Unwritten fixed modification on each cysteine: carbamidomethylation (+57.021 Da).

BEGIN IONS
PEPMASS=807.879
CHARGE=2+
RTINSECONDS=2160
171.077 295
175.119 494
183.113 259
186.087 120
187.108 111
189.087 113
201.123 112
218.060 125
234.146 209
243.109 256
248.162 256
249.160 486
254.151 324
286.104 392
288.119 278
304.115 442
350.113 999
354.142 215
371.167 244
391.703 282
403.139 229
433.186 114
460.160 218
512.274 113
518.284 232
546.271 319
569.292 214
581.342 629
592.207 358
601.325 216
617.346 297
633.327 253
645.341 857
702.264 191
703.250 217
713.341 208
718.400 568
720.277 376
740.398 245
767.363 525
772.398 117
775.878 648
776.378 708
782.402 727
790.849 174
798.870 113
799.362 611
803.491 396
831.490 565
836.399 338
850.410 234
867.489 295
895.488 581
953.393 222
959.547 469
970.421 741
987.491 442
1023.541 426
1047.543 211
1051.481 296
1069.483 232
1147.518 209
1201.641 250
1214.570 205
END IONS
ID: M(ox)REIVHIQGGQCGN
How sure: confident, 99%
Not ruled out: none
Modifications: oxidation on M1
Explained intensity: 60%
Backbone bonds with an ion: 9 of 13
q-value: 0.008
Order not fixed by the main ion series: M1-E3, G13-N14
Marked peaks:
mz,ion
350.113,y3
645.341,b5
970.421,y9
782.402,b6
776.378,p-CH4SO²⁺ M+1
775.878,p-CH4SO²⁺
581.342,b5-CH4SO
799.362,p-NH3²⁺
895.488,b7
718.400,b6-CH4SO
831.490,b7-CH4SO
959.547,b8-CH4SO
1023.541,b8
720.277,y7
592.207,y6
546.271,b4
617.346,a5
867.489,a7
243.109,int QGG
633.327,b11²⁺
1201.641,b11-CH4SO
371.167,int QGGQ
1069.483,y10
403.139,int GGQC
953.393,y9-NH3
460.160,y4-H2O
703.250,y7-NH3
569.292,b10²⁺
713.341,b12²⁺
433.186,b3
512.274,b8²⁺
798.870,p-H2O²⁺

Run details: The enzyme used for digestion was trypsin. Instrument: Q Exactive.